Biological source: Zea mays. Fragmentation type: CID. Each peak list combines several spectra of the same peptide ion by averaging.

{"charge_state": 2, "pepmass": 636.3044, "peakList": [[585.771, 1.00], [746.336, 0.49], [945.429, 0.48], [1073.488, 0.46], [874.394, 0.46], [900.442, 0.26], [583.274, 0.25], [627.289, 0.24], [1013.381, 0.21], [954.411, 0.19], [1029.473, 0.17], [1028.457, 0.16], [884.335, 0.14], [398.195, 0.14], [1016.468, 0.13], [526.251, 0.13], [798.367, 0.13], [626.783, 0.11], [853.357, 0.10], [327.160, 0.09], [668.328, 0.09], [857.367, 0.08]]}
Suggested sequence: TPGAAQYYTGSR (prob. 99%)
Marked peaks:
327.160  b4
398.195  b5
526.251  b6
583.274  y5
585.771  y11^2
627.289  precursor-H2O^2
746.336  y6
857.367  y7-NH3
874.394  y7
945.429  y8
1016.468  y9
1073.488  y10